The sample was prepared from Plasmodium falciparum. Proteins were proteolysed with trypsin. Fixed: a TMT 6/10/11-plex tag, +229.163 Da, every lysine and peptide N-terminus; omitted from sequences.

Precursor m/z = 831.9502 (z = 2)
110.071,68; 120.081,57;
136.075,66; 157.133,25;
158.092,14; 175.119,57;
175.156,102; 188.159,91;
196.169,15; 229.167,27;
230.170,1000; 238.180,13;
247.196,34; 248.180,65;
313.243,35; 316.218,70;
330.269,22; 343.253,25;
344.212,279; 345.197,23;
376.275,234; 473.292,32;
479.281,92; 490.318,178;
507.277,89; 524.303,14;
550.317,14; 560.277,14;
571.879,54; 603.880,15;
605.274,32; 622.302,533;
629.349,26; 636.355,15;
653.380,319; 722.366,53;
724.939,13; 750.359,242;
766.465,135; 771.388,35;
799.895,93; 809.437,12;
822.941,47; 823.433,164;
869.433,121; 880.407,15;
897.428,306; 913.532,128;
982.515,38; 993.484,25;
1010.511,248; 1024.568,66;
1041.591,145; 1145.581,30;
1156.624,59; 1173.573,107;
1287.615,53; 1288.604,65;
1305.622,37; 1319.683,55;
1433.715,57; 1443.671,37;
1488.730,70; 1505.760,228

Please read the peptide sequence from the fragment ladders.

Charge 2+ and m/z 831.9502 put the neutral mass of the precursor at 1661.886 Da.

y fragments, read from the C-terminus, starting with one water and one proton (19.018):
y1 376.275: +357.257 = K(+229.16)
y2 490.318: +114.043 = N
y3 653.380: +163.062 = Y
y4 766.465: +113.085 = L/I
y5 913.532: +147.067 = F
y6 1041.591: +128.059 = Q
y7 1156.624: +115.033 = D
y8 1319.683: +163.059 = Y
Interval from the last y ion to the full peptide (MH+): 343.21 = N with the terminal +229.16

Beginning at a proton (1.007), read the b ions from the N-terminus:
b1 344.212: +343.205 = N with the terminal +229.16
b2 507.277: +163.065 = Y
b3 622.302: +115.025 = D
b4 750.359: +128.057 = Q
b5 897.428: +147.069 = F
b6 1010.511: +113.083 = L/I
b7 1173.573: +163.062 = Y
b8 1287.615: +114.042 = N
Difference between MH+ less water and the last b ion: 357.27 = K(+229.16)

NYDQFIYNK is the matched peptide, and its calculated mass is 1661.882 Da. Caveat: nothing in these steps tells L from I.

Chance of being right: 0.99
Labelled peaks:
y(1): 376.28
y(2): 490.32
y(3): 653.38
y(4): 766.47
y(5): 913.53
y(6): 1041.59
y(7): 1156.62
y(8): 1319.68
b(1): 344.21
b(2): 507.28
b(3): 622.30
b(4): 750.36
b(5): 897.43
b(6): 1010.51
b(7): 1173.57
b(8): 1287.62
y(2)-17: 473.29
y(3)-17: 636.36
y(6)-17: 1024.57
b(3)-17: 605.27
b(5)-17: 880.41
b(6)-17: 993.48
a(1): 316.22
a(2): 479.28
a(4): 722.37
a(5): 869.43
a(6): 982.52
a(7): 1145.58
prec-18(2+): 822.94
prec-17(2+): 823.43
imm. F: 120.08
imm. Y: 136.08
intact tag: 230.17